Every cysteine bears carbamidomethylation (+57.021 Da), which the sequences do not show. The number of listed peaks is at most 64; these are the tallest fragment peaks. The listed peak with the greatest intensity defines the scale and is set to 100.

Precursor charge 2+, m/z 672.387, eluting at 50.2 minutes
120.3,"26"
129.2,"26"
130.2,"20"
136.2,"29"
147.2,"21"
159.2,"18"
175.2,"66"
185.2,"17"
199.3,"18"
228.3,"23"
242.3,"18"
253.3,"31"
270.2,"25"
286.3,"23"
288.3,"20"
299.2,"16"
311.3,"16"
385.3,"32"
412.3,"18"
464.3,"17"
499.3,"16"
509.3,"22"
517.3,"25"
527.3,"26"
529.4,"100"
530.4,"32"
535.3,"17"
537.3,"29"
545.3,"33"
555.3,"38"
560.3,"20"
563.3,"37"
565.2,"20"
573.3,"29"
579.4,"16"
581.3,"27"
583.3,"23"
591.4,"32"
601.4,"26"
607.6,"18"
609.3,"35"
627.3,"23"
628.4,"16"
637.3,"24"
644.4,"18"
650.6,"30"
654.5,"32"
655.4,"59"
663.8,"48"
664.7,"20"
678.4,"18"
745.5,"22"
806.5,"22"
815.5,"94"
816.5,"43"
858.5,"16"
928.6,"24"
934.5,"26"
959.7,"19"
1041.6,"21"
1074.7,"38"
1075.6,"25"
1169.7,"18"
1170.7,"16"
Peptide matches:
1. LRDTLTDLLQR 0.99
Modifications: none | Chemical formula: C57H102N18O19 | Theoretical neutral mass: 1342.7569 Da | Bonds covered: 9 of 10 | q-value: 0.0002 | Source protein: Uncharacterized protein (Tb10.61.0680, Q387U8) | Organism: Trypanosoma brucei
Peak labels: 175.2 is y_1 | 242.3 is a_2 | 253.3 is b_2-17 | 270.2 is b_2 | 286.3 is y_2-17 | 385.3 is b_3 | 529.4 is y_4 | 530.4 is y_4 iso1 | 581.3 is b_5-18 | 644.4 is y_5 | 663.8 is precursor-18(2+) | 745.5 is y_6 | 815.5 is b_7 | 816.5 is b_7 iso1 | 858.5 is y_7 | 928.6 is b_8 | 959.7 is y_8 | 1041.6 is b_9 | 1074.7 is y_9 | 1075.6 is y_9 iso1 | 1169.7 is b_10 | 1170.7 is b_10 iso1

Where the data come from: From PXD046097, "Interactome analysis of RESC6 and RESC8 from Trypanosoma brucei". The sample material stems from Trypanosoma brucei. Conditions of this sample: strain: procyclic form 29-13; material: mitochondrial extract; extract: streptavidin pulldown of biotinylated proteins; genotype: RESC6-TurboID, RESC14 RNAi. Proteins were proteolysed with trypsin. Spectra were recorded on Orbitrap Fusion Lumos using HCD fragmentation. Fragment tolerance: 0.5 m/z.